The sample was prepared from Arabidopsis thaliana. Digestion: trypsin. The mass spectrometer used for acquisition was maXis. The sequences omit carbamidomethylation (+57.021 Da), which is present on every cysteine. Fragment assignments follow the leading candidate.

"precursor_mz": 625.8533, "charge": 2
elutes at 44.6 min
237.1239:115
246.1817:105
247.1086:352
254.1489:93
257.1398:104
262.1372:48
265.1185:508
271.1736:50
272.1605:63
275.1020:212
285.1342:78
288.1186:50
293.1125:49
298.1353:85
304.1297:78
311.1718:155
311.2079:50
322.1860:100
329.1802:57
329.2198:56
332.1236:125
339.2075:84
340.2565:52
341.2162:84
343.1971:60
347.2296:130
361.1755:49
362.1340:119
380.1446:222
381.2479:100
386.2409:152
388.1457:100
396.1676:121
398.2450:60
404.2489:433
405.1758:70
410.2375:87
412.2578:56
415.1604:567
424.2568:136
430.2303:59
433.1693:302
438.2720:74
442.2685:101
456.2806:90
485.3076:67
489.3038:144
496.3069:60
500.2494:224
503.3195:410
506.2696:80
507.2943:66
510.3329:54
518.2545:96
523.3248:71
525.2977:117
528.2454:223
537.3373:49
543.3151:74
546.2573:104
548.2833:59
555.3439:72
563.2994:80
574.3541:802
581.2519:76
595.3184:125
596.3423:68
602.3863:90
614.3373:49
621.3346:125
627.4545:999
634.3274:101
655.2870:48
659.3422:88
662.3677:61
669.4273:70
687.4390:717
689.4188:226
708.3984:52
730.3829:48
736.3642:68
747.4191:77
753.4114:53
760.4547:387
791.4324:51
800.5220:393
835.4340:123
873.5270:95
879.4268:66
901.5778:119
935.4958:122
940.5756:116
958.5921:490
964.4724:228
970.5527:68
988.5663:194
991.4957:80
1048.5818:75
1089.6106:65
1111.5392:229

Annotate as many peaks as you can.
y2 = 246.1817 | y3 = 347.2296 | y4 = 404.2489 | y5 = 503.3195 | y6 = 574.3541 | y7 = 687.4390 | y8 = 800.5220 | y9 = 901.5778 | y10 = 958.5921 | b2 = 293.1125 | y3-H2O = 329.2198 | y4-H2O = 386.2409 | y5-H2O = 485.3076 | y7-H2O = 669.4273 | y10-H2O = 940.5756 | b2-H2O = 275.1020 | b3-H2O = 332.1236 | b4-H2O = 433.1693 | b5-H2O = 546.2573 | b6-H2O = 659.3422 | b7-H2O = 730.3829 | a2 = 265.1185 | int. GTL-H2O = 254.1489 | int. GTL = 272.1605 | int. AVGT = 329.1802 | int. LAVG = 341.2162

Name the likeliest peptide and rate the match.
{"EYGTLLAVGTVK": 0.99}
Likely co-fragmented peptide: YTDIASLGTLAK, charge 2, m/z 626.84; its peaks: b3 = 380.1446 | y5 = 489.3038 | y6 = 602.3863 | y7 = 689.4188 | y8 = 760.4547 | y10 = 988.5663 | y11 = 1089.6106